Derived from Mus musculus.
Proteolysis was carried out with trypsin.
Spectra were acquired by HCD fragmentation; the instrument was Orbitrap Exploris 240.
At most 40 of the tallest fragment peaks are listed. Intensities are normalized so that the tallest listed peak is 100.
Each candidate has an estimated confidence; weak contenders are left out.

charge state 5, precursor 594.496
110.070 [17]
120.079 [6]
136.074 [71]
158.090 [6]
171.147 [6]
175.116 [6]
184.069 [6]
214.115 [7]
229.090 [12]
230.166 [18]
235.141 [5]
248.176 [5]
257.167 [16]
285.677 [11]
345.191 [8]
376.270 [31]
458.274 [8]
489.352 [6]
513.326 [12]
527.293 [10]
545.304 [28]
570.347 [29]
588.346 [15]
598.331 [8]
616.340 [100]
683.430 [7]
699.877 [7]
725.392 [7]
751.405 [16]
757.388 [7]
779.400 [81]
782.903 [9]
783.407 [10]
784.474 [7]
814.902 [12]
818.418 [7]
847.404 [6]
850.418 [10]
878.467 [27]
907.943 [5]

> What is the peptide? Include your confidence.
{"[+229.1629]-DLSAYVVNNADDM[+15.9949]DRIM[+15.9949]TLGHK[+229.1629]": "99%"}

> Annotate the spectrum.
110.07  H immonium
136.07  Y immonium
214.12  internal-VN
229.09  internal-NN
230.17  cleaved tag
257.17  y2^2
285.68  y3^2
345.19  b1
376.27  y1
458.27  b2
513.33  y2
527.29  b3-H2O
545.30  b3
570.35  y3
588.35  a4
598.33  b4-H2O
616.34  b4
683.43  y4
751.41  a5
779.40  b5
784.47  y5
878.47  b6

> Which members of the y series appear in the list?
y1, y2, y3, y4 and y5.